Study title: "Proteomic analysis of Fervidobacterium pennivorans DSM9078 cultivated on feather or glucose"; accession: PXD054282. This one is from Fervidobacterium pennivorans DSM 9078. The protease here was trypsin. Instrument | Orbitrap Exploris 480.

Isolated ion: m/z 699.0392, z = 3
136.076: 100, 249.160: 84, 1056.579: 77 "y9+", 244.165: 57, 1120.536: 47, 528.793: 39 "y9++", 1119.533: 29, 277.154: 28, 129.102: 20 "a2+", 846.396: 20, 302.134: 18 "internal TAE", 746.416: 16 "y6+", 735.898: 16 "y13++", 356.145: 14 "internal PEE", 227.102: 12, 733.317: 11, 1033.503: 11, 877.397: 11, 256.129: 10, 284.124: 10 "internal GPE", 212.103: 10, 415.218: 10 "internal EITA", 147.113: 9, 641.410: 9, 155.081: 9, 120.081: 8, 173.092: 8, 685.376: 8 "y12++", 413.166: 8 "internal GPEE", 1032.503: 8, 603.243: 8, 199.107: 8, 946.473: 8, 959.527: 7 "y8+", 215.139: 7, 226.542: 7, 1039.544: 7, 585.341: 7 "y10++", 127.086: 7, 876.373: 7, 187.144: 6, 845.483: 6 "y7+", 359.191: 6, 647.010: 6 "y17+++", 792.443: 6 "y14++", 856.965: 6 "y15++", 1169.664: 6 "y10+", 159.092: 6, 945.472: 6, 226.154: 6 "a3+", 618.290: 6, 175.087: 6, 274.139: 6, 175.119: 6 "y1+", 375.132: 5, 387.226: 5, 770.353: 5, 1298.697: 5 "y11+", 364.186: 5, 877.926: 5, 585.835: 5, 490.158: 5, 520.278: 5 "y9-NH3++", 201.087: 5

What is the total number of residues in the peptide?
19 amino acid residues.

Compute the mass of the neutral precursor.
2094.096 Da, found by subtracting 1.00728 from the m/z and multiplying the difference by 3.

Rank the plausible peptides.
{"VGPEEITAEIPNVSKENLR": "99%"}